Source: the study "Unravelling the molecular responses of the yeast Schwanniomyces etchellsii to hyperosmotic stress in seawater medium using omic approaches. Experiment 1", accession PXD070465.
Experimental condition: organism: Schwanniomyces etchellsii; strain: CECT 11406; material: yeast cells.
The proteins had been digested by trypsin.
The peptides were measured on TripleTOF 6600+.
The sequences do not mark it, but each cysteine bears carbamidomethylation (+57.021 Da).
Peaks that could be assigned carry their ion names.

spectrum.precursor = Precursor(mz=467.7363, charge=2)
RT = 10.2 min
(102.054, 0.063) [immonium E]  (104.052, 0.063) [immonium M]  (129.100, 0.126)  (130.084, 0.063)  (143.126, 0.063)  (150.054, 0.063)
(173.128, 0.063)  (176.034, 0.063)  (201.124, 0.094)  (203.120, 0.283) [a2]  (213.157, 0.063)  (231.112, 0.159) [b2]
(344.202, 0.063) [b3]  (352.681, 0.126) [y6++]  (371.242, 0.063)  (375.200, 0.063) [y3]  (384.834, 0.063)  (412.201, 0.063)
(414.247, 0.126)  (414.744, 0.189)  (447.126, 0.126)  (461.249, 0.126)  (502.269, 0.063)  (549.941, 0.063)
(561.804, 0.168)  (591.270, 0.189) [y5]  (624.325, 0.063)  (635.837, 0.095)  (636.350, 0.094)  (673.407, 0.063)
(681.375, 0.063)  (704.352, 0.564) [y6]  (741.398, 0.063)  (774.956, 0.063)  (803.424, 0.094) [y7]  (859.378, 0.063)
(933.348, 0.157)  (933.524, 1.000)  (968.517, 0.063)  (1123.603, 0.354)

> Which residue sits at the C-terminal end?
Residue: arginine (R).

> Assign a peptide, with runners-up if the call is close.
MVITDEAR, probability 0.95

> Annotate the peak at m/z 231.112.
m/z 231.112: b2, the first 2 residues (MV), charge 1+.